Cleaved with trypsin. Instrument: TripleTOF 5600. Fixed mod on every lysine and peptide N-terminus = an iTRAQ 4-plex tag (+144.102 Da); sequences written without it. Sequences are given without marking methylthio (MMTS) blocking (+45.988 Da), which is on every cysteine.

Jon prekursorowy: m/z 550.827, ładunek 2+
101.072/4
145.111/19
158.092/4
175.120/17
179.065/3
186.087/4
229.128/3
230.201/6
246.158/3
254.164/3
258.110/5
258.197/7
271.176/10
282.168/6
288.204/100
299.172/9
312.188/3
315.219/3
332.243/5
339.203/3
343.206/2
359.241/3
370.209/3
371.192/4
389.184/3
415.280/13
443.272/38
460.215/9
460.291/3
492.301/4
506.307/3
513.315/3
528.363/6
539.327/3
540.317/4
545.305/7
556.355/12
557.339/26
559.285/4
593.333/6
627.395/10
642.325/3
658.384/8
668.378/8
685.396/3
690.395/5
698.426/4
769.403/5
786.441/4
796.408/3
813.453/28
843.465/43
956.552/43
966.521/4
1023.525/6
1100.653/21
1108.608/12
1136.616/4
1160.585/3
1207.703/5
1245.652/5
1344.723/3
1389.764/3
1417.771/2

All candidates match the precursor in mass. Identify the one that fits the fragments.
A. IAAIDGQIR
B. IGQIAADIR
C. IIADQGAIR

B, i.e. IGQIAADIR.

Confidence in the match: 0.99
Annotated peaks:
ion	m/z
y2+	288.204
y8+	843.465
b3+	443.272
b7+	813.453
prec+	1100.653
whole tag	145.111
y1+	175.120
a3+	415.280
b4+	556.355
y2-NH3+	271.176
b5+	627.395
internal-GQI	299.172
y6+	658.384
b1+	258.197
y5+	545.305
a4+	528.363
a1+	230.201
internal-AAD	258.110
y7+	786.441
internal-IAAD	371.192
y1-NH3+	158.092
b6+	698.426
internal-GQ	186.087
immonium Q	101.072
internal-GQIA	370.209
y4-NH3++	229.128
b4-NH3+	539.327
b2+	315.219